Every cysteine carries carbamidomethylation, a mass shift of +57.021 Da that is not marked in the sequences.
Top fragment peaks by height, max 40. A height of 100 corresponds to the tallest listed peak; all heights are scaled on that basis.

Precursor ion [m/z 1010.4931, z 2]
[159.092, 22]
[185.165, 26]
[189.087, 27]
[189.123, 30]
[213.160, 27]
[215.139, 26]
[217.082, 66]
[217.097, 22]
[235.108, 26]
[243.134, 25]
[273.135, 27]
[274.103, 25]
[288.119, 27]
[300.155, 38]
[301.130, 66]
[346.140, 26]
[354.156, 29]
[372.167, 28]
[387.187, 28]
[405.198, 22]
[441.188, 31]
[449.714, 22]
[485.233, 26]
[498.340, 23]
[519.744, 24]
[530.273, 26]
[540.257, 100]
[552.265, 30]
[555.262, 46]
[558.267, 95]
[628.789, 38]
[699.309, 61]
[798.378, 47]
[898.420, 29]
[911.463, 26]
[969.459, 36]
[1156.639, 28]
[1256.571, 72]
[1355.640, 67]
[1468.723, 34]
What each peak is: 189.123 = y2, 405.198 = y4, 552.265 = y5, 301.130 = b2, 372.167 = b3, 558.267 = b5, 898.420 = b8, 969.459 = b9, 485.233 = b9^2+, 1256.571 = b12, 628.789 = b12^2+, 1355.640 = b13, 1468.723 = b14, 300.155 = y3-18, 387.187 = y4-18, 354.156 = b3-18, 441.188 = b4-18, 540.257 = b5-18, 519.744 = b10-18^2+, 555.262 = b11-18^2+, 273.135 = a2, 530.273 = a5, 185.165 = internal VI-28, 189.087 = internal SE-28, 213.160 = internal VI, 217.082 = internal SE, 235.108 = internal YA, 274.103 = internal SEG, 288.119 = internal SAE, 159.092 = Imm-W
Proposed peptide: HYASVPGWASAEVIFSEGL - firm, 99%
PTMs: none
Formula: C94H134N22O28
Mass error: -1.1 ppm
Bond coverage: 10 of 18
Species: Acetivibrio thermocellus
Observed mass: 2018.972 Da

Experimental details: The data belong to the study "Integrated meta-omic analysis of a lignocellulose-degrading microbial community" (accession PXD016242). Conditions of this sample: organism: SEM1b microbial consortium (Ruminiclostridium thermocellum, Coprothermobacter proteolyticus, Methanothermobacter thermautotrophicus and others); material: cells from culture; medium: spruce cellulose medium; time: 23 h. Enzymatic digestion was performed using trypsin. Instrument: Q Exactive; fragmentation: HCD.